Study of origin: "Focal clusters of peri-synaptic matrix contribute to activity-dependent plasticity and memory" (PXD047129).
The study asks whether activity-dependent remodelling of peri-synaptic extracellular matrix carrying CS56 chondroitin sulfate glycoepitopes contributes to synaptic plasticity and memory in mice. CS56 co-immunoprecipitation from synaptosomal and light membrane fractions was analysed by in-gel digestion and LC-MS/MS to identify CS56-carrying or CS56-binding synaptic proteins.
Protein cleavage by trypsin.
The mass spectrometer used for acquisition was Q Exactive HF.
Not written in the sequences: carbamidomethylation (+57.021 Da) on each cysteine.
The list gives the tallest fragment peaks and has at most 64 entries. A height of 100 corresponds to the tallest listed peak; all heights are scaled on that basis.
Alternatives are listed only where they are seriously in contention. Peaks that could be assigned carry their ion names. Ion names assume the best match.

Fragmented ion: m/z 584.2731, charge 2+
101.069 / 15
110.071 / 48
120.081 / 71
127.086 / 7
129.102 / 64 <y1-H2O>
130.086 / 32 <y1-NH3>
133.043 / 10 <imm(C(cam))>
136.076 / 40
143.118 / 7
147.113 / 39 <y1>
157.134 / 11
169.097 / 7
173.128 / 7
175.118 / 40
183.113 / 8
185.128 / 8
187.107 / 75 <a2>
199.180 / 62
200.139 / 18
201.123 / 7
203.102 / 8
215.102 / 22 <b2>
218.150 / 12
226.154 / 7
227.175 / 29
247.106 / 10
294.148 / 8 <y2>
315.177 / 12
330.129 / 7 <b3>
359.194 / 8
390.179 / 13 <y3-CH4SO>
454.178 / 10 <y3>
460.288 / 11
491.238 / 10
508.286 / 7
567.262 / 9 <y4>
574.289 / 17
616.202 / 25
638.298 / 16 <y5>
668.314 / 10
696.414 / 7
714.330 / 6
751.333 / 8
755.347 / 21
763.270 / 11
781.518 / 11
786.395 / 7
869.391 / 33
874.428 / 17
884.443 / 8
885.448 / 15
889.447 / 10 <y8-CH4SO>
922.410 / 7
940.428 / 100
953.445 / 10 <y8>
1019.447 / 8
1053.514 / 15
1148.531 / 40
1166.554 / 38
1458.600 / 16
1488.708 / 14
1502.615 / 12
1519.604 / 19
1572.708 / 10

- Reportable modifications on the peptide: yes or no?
  Yes, modified as follows: oxidation on M9.

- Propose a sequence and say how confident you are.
  - DVDSLALCM(ox)K (near certain)

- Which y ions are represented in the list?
  y1, y2, y3, y4, y5 and y8.

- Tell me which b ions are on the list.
  b2 and b3.